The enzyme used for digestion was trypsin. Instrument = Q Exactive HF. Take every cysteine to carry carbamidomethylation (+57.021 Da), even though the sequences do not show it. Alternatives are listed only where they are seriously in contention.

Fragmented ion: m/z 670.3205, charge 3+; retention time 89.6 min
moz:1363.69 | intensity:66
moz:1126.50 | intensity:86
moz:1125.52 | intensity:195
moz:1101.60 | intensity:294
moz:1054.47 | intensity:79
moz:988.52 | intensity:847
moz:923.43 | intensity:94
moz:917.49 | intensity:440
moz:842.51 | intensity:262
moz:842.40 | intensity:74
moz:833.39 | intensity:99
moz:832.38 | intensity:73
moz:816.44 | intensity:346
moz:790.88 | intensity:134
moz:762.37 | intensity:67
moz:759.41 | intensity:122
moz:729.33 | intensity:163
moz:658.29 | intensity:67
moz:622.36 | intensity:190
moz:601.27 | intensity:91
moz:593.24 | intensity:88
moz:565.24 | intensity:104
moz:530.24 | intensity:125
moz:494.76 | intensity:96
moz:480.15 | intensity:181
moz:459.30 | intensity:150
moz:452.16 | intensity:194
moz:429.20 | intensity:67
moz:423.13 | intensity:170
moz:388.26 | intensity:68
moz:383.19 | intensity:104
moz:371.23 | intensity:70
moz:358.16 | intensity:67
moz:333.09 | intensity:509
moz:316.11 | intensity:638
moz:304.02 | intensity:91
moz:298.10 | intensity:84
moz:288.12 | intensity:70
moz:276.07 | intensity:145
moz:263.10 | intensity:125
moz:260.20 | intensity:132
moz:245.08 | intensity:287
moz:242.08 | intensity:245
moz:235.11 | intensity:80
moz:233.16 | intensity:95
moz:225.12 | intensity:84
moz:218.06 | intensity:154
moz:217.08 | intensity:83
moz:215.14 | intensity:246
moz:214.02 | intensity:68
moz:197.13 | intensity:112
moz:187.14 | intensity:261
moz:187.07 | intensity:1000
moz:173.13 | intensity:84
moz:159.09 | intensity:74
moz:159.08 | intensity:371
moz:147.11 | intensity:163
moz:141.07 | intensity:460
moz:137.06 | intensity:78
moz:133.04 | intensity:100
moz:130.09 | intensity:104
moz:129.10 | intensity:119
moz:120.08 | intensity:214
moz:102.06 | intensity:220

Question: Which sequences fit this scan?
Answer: ADELGCDFIATGHYAQIK (confidence 99%)

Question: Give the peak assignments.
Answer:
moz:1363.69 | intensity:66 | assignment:y12
moz:1126.50 | intensity:86 | assignment:n/a
moz:1125.52 | intensity:195 | assignment:n/a
moz:1101.60 | intensity:294 | assignment:y10
moz:1054.47 | intensity:79 | assignment:n/a
moz:988.52 | intensity:847 | assignment:y9
moz:923.43 | intensity:94 | assignment:n/a
moz:917.49 | intensity:440 | assignment:y8
moz:842.51 | intensity:262 | assignment:n/a
moz:842.40 | intensity:74 | assignment:n/a
moz:833.39 | intensity:99 | assignment:n/a
moz:832.38 | intensity:73 | assignment:n/a
moz:816.44 | intensity:346 | assignment:y7
moz:790.88 | intensity:134 | assignment:y14++
moz:762.37 | intensity:67 | assignment:y13++
moz:759.41 | intensity:122 | assignment:y6
moz:729.33 | intensity:163 | assignment:n/a
moz:658.29 | intensity:67 | assignment:n/a
moz:622.36 | intensity:190 | assignment:y5
moz:601.27 | intensity:91 | assignment:n/a
moz:593.24 | intensity:88 | assignment:n/a
moz:565.24 | intensity:104 | assignment:n/a
moz:530.24 | intensity:125 | assignment:n/a
moz:494.76 | intensity:96 | assignment:y9++
moz:480.15 | intensity:181 | assignment:GCDF internal
moz:459.30 | intensity:150 | assignment:n/a
moz:452.16 | intensity:194 | assignment:n/a
moz:429.20 | intensity:67 | assignment:b4
moz:423.13 | intensity:170 | assignment:CDF internal
moz:388.26 | intensity:68 | assignment:y3
moz:383.19 | intensity:104 | assignment:n/a
moz:371.23 | intensity:70 | assignment:y3-NH3
moz:358.16 | intensity:67 | assignment:n/a
moz:333.09 | intensity:509 | assignment:GCD internal
moz:316.11 | intensity:638 | assignment:b3
moz:304.02 | intensity:91 | assignment:n/a
moz:298.10 | intensity:84 | assignment:b3-H2O
moz:288.12 | intensity:70 | assignment:a3
moz:276.07 | intensity:145 | assignment:CD internal
moz:263.10 | intensity:125 | assignment:DF internal
moz:260.20 | intensity:132 | assignment:y2
moz:245.08 | intensity:287 | assignment:DE internal
moz:242.08 | intensity:245 | assignment:n/a
moz:235.11 | intensity:80 | assignment:YA internal
moz:233.16 | intensity:95 | assignment:n/a
moz:225.12 | intensity:84 | assignment:n/a
moz:218.06 | intensity:154 | assignment:GC internal
moz:217.08 | intensity:83 | assignment:DE-CO internal
moz:215.14 | intensity:246 | assignment:n/a
moz:214.02 | intensity:68 | assignment:n/a
moz:197.13 | intensity:112 | assignment:n/a
moz:187.14 | intensity:261 | assignment:n/a
moz:187.07 | intensity:1000 | assignment:b2
moz:173.13 | intensity:84 | assignment:n/a
moz:159.09 | intensity:74 | assignment:n/a
moz:159.08 | intensity:371 | assignment:a2
moz:147.11 | intensity:163 | assignment:y1
moz:141.07 | intensity:460 | assignment:n/a
moz:137.06 | intensity:78 | assignment:n/a
moz:133.04 | intensity:100 | assignment:Imm-C(cam)
moz:130.09 | intensity:104 | assignment:y1-NH3
moz:129.10 | intensity:119 | assignment:y1-H2O
moz:120.08 | intensity:214 | assignment:Imm-F
moz:102.06 | intensity:220 | assignment:Imm-E

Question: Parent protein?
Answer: tRNA-specific 2-thiouridylase MnmA (mnmA, A0AAI8MPF5), residues 106 to 123.

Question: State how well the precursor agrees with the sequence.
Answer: Compared with the calculated m/z (670.3193), the error amounts to +1.8 ppm.